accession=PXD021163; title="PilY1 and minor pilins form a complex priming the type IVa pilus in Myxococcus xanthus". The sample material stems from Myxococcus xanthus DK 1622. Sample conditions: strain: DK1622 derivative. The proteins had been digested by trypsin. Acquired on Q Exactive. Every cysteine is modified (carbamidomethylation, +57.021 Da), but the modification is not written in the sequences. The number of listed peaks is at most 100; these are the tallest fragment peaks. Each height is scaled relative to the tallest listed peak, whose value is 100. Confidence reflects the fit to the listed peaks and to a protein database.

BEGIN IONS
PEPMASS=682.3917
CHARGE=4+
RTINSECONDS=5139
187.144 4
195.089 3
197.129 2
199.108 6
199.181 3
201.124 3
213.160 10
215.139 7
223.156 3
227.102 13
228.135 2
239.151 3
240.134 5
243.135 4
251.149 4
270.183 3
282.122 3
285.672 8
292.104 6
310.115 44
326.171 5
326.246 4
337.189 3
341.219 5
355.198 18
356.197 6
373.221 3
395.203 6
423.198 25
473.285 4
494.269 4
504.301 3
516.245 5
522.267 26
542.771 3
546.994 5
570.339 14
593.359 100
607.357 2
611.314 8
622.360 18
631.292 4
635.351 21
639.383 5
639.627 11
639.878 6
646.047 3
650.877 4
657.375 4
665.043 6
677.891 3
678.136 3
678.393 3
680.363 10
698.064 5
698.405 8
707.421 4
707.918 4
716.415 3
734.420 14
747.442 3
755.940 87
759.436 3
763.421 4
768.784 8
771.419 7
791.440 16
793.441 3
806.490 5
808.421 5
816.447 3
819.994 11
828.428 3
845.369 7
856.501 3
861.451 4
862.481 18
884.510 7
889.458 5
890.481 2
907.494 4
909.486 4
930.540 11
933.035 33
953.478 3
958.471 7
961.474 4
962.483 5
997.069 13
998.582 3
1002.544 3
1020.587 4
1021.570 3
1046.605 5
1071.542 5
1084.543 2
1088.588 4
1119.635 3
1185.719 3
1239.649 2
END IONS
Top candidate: DGHLVLVGAPEKPLDVRPFSLIPTR
Reliability: 99%
Modified residues: none | Elemental formula: C125H204N34O34 | Precursor error: +3.6 ppm | Bond coverage: 15 of 24 | Protein match: Oxidoreductase, zinc-binding dehydrogenase family (MXAN_7323, Q1CVY7) | Protein positions: 262-286 | Stretches of unproven order: D1-H3, V16-R17, P18-I22, P23-R25
Marked peaks: 195.089 int. GH, 199.108 int. PT, 201.124 int. SL, 213.160 int. LV, 223.156 int. HL-CO, 227.102 int. PE, 228.135 int. VGA, 251.149 int. HL, 270.183 int. LVG, 282.122 a3, 292.104 b3-H2O, 310.115 b3, 326.171 int. PLD, 326.246 int. LVL, 337.189 int. PEK-H2O, 341.219 int. LVGA, 355.198 int. PEK, 356.197 y3-NH3, 373.221 y3, 395.203 a4, 423.198 b4, 494.269 a5, 504.301 y13(3+), 522.267 b5, 546.994 y14(3+), 593.359 y10(2+), 607.357 a6, 622.360 y16(3+), 635.351 b6, 646.047 y17(3+), 650.877 y11(2+), 657.375 b13(2+), 665.043 y18(3+), 677.891 precursor-H2O(4+), 678.136 precursor-NH3(4+), 678.393 int. PLDVRP, 680.363 int. PEKPLD, 698.064 y19(3+), 698.405 y12-H2O(2+), 707.421 y12(2+), 707.918 y12(2+) 13C, 716.415 b7-H2O, 734.420 b7, 755.940 y13(2+), 768.784 y21(3+), 771.419 b15(2+), 791.440 b8, 806.490 y22(3+), 816.447 y7-NH3, 819.994 y14(2+), 862.481 b9, 884.510 y15(2+), 890.481 b17-NH3(2+), 930.540 y8, 933.035 y16(2+), 997.069 y18(2+), 1046.605 y19(2+), 1088.588 b11, 1185.719 y10